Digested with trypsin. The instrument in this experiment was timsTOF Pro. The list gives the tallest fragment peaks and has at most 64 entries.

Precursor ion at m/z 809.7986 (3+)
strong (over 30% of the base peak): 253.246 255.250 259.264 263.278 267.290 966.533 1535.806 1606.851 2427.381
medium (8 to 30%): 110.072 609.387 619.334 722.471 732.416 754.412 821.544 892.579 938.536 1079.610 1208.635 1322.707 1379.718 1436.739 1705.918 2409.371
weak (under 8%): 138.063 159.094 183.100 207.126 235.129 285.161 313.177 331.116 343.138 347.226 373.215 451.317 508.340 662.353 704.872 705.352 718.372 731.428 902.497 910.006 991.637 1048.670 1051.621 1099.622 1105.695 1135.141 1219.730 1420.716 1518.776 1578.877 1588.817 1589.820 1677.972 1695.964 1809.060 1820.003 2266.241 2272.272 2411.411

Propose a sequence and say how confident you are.
1. (tmtpro)-AQDLPHIENGGVAVLTGK(tmtpro) (99%)

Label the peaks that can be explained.
110.072: immonium H | 451.317: y1 | 508.340: y2 | 609.387: y3 | 619.334: b3 | 722.471: y4 | 731.428: y12++ | 732.416: b4 | 821.544: y5 | 892.579: y6 | 910.006: b15++ | 938.536: a6 | 966.533: b6 | 991.637: y7 | 1048.670: y8 | 1051.621: a7 | 1079.610: b7 | 1105.695: y9 | 1219.730: y10 | 1322.707: b9 | 1379.718: b10 | 1436.739: b11 | 1518.776: b12-NH3 | 1535.806: b12 | 1588.817: b13-H2O | 1589.820: b13-NH3 | 1606.851: b13 | 1677.972: y14-H2O | 1695.964: y14 | 1705.918: b14 | 1809.060: y15 | 2427.381: precursor

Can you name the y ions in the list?
y1, y2, y3, y4, y5, y6, y7, y8, y9, y10, y12, y14 and y15.

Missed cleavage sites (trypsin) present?
Zero missed sites.

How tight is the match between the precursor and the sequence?
Error -1.6 ppm vs. calculated m/z 809.7999.